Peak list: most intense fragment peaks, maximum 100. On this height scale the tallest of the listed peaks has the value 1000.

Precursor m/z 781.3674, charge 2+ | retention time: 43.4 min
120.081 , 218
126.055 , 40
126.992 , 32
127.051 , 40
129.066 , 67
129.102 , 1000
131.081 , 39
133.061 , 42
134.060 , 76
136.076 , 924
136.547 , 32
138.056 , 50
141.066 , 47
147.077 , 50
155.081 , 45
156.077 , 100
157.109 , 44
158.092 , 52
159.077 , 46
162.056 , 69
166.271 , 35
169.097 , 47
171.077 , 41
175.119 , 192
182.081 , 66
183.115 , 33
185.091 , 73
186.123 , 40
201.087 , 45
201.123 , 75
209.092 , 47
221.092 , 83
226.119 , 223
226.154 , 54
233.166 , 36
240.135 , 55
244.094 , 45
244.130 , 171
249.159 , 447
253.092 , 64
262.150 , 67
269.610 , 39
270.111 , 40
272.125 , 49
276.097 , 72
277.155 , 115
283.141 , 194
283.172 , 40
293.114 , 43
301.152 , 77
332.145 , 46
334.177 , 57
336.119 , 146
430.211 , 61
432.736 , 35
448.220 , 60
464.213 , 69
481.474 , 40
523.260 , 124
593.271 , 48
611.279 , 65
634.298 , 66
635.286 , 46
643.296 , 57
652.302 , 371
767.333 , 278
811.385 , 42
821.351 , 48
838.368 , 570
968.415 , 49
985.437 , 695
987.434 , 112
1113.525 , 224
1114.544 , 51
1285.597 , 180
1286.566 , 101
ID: IYGDKFADENFSR
Reliability: 99%
Lower-ranked matches: none close
Modifications: none
Formula: C70H100N18O23
Calculated monoisotopic mass: 1560.7209 Da
Precursor error: -0.4 ppm
Matched intensity: 59%
Fragment matches: imm(F) = 120.08, imm(Y) = 136.08, y1-H2O = 157.11, y1-NH3 = 158.09, y1 = 175.12, int. YG = 221.09, int. EN = 244.09, int. DK = 244.13, a2 = 249.16, y2 = 262.15, b2 = 277.16, int. GDK = 301.15, b3 = 334.18, int. YGD = 336.12, int. GDKF = 448.22, int. YGDK = 464.21, y4 = 523.26, y5-H2O = 634.30, y5-NH3 = 635.29, y11^2+ = 643.30, y5 = 652.30, y6 = 767.33, y7-NH3 = 821.35, y7 = 838.37, y8-NH3 = 968.42, y8 = 985.44, y9 = 1113.53, y11 = 1285.60

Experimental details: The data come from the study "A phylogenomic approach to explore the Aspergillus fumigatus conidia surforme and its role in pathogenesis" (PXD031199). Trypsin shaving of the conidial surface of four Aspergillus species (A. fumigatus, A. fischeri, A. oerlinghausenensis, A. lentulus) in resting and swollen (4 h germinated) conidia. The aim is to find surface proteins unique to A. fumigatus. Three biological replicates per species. Sample conditions: material: conidial surface peptides (trypsin shaving); medium: potato dextrose agar. Proteins were cut into peptides with trypsin. For these measurements the instrument was Q Exactive HF.